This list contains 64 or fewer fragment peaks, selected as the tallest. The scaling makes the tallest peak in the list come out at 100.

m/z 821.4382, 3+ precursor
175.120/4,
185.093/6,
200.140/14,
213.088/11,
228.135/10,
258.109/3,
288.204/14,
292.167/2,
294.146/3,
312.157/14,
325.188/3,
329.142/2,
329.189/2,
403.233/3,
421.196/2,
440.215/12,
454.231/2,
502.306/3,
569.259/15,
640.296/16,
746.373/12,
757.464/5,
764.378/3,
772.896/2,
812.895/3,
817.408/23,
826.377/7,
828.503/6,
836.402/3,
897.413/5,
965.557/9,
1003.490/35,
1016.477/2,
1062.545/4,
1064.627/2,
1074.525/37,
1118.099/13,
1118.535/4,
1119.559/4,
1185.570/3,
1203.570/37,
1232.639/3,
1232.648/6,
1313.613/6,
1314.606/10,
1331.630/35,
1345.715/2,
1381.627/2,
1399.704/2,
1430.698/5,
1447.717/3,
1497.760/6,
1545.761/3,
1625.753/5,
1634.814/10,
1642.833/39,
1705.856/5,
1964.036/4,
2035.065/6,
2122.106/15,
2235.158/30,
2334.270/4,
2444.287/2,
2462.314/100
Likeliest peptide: [+57.0215]-AVLSAEQLRDEEVHAGLGELLR [leaning, 70%]; or something unlisted [doubtful, 30%]
Observed mass: 2461.293 Da
Ions assigned: 175.120 is y1 | 200.140 is a2 | 228.135 is b2 | 288.204 is y2 | 757.464 is y7 | 828.503 is y8 | 965.557 is y9 | 1064.627 is y10 | 1118.099 is y20^2 | 1497.760 is b13 | 1634.814 is b14 | 1705.856 is b15 | 1964.036 is y17 | 2035.065 is y18 | 2122.106 is y19 | 2235.158 is y20 | 2334.270 is y21 | 2462.314 is parent

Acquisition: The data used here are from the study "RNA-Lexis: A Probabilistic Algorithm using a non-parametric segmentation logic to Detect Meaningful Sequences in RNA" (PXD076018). Material from Homo sapiens was analysed. The protease here was trypsin. Spectrometer: Orbitrap Exploris 480. Fragment peaks have been charge-reduced to 1+ wherever their charge could be determined.